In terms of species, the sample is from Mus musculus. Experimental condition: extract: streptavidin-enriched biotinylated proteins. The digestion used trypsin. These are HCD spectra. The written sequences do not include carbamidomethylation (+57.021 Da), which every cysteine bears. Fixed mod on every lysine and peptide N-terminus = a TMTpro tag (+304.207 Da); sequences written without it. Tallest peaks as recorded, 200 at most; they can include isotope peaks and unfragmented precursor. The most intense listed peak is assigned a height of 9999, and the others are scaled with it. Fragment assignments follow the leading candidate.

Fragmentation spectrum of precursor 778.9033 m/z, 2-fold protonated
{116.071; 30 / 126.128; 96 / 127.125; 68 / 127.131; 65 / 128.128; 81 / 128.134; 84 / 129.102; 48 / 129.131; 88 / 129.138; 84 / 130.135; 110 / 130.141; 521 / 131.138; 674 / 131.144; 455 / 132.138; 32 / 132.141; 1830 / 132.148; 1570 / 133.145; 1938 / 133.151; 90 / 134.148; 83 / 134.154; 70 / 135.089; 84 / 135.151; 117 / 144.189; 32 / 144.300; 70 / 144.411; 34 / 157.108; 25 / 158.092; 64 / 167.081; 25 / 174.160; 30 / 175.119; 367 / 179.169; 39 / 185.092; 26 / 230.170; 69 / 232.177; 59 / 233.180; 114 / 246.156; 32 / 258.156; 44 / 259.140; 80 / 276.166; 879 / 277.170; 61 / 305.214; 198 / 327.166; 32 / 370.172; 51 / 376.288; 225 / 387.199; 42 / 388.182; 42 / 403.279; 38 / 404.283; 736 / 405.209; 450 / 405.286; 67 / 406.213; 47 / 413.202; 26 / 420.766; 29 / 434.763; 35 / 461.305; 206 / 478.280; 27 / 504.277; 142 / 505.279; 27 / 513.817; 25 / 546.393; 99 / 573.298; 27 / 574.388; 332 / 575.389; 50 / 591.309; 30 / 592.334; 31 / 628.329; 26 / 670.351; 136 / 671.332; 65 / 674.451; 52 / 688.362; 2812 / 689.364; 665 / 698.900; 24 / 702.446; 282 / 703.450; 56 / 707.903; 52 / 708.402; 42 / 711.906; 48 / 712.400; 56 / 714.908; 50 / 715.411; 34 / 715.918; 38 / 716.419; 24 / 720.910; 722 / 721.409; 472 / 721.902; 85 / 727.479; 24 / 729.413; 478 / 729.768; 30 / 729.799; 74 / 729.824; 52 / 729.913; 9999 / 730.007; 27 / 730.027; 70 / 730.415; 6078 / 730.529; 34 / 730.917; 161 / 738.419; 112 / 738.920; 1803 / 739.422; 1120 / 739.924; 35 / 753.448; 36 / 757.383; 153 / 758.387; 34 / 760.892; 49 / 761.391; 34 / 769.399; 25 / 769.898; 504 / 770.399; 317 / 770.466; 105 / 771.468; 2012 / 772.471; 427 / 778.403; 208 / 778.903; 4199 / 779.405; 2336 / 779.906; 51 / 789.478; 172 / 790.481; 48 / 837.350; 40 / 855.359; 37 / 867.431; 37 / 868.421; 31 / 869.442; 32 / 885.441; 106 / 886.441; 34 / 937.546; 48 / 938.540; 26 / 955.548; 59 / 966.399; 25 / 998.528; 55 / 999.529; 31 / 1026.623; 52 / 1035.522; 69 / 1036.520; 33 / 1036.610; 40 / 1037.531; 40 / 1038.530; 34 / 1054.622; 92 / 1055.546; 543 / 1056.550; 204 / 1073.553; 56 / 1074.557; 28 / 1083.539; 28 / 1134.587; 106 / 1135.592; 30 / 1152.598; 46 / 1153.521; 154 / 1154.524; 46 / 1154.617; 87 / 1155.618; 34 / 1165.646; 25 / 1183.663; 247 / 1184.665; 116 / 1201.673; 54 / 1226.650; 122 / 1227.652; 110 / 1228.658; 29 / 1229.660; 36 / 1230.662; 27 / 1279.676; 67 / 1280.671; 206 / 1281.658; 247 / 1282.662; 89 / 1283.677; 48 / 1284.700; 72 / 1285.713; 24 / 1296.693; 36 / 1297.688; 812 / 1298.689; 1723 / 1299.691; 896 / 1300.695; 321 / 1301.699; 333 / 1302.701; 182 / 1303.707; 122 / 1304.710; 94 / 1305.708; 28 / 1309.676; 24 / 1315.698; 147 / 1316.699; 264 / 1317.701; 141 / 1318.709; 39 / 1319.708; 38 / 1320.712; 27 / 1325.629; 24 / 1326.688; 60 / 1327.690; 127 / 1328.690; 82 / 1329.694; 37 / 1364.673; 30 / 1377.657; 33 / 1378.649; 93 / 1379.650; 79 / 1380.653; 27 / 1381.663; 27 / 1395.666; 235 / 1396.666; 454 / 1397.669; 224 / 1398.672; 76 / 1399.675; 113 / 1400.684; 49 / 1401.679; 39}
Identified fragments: [(175.119, "y1 +R"), (276.166, "y2 +T"), (405.209, "y3 +E"), (504.277, "y4 +V"), (591.309, "y5 +S"), (688.362, "y6 +P"), (855.359, "y7 +S[+79.9663]"), (1153.521, "y10 +GLQ"), (404.283, "b1 +V"), (461.305, "b2 +G"), (574.388, "b3 +L"), (702.446, "b4 +Q"), (869.442, "b5 +S[+79.9663]"), (1152.598, "b8 +PSV"), (157.108, "y1-18"), (158.092, "y1-17"), (258.156, "y2-18"), (259.140, "y2-17"), (387.199, "y3-18"), (388.182, "y3-17"), (573.298, "y5-18"), (670.351, "y6-18"), (671.332, "y6-17"), (757.383, "y7-98"), (837.350, "y7-18"), (885.441, "y8-98"), (966.399, "y8-17"), (998.528, "y9-98"), (1055.546, "y10-98"), (771.468, "b5-98"), (955.548, "b7-98"), (1035.522, "b7-18"), (1054.622, "b8-98"), (1134.587, "b8-18"), (1183.663, "b9-98"), (1284.700, "b10-98"), (1364.673, "b10-18"), (376.288, "a1"), (546.393, "a3"), (674.451, "a4"), (729.913, "p-98^2"), (769.898, "p-18^2"), (778.903, "p^2"), (167.081, "int. PS-18"), (185.092, "int. PS"), (413.202, "int. PSVE"), (305.214, "whole tag"), (126.128, "reporter"), (127.125, "reporter"), (127.131, "reporter"), (128.128, "reporter"), (128.134, "reporter"), (129.131, "reporter"), (129.138, "reporter"), (130.135, "reporter"), (130.141, "reporter"), (131.138, "reporter"), (131.144, "reporter"), (132.138, "reporter"), (132.141, "reporter"), (132.148, "reporter"), (133.145, "reporter"), (133.151, "reporter"), (134.148, "reporter"), (134.154, "reporter"), (135.151, "reporter"), (277.170, "y2 13C"), (405.286, "b1 13C"), (406.213, "y3 13C"), (505.279, "y4 13C"), (575.389, "b3 13C"), (689.364, "y6 13C"), (703.450, "b4 13C"), (730.415, "p-98^2 13C"), (730.917, "p-98^2 13C2"), (758.387, "y7-98 13C"), (770.399, "p-18^2 13C"), (772.471, "b5-98 13C"), (779.405, "p^2 13C"), (779.906, "p^2 13C2"), (886.441, "y8-98 13C"), (999.529, "y9-98 13C"), (1036.520, "b7-18 13C"), (1037.531, "b7-18 13C2"), (1038.530, "b7-18 13C3"), (1056.550, "y10-98 13C"), (1135.592, "b8-18 13C"), (1154.524, "y10 13C"), (1184.665, "b9-98 13C"), (1285.713, "b10-98 13C")]
Assignment: VGLQS[+79.9663]PSVETR
Assignment confidence: high
Modifications: phosphorylation on S5
Molecular formula: C57[13C]7H111N16[15N]2O24P
Error: -0.7 ppm
Cleavages seen: 10 of 10
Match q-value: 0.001
Neutral mass: 1555.792 Da
Order not shown by the fragments: none